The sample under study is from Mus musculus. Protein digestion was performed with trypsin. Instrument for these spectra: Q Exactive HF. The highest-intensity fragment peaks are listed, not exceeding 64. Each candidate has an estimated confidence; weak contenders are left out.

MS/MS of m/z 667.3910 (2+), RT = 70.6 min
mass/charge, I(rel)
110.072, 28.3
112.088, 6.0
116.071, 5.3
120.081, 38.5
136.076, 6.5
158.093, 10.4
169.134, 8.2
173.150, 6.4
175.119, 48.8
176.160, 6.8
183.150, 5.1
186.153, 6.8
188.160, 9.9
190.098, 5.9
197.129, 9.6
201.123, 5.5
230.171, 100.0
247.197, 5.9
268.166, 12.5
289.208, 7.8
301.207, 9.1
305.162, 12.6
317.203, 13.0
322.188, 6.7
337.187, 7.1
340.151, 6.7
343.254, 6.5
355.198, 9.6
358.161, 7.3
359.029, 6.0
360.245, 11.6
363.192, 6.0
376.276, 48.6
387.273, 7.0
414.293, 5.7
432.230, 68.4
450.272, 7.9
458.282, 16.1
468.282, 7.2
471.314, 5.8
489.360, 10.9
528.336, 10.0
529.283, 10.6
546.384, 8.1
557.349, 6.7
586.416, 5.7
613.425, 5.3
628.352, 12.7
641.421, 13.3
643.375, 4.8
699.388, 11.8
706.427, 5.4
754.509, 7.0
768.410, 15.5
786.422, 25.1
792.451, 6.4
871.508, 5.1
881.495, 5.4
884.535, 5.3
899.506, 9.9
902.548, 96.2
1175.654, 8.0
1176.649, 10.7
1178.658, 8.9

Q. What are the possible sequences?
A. (+229.16)-SDPVASLIFR (prob. 99%)

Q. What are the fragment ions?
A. [(175.119, "y(1)"), (322.188, "y(2)"), (706.427, "y(6)"), (902.548, "y(8)"), (317.203, "b(1)"), (432.230, "b(2)"), (529.283, "b(3)"), (628.352, "b(4)"), (699.388, "b(5)"), (786.422, "b(6)"), (899.506, "b(7)"), (158.093, "y(1)-NH3"), (305.162, "y(2)-NH3"), (884.535, "y(8)-H2O"), (768.410, "b(6)-H2O"), (881.495, "b(7)-H2O"), (289.208, "a(1)"), (871.508, "a(7)"), (169.134, "internal PV-CO"), (197.129, "internal PV"), (201.123, "internal SL"), (268.166, "internal PVA"), (355.198, "internal PVAS"), (468.282, "internal PVASL"), (112.088, "imm. R-NH3"), (120.081, "imm. F"), (230.171, "whole tag")]

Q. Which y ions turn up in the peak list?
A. y1, y2, y6 and y8.

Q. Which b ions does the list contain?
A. b1, b2, b3, b4, b5, b6 and b7.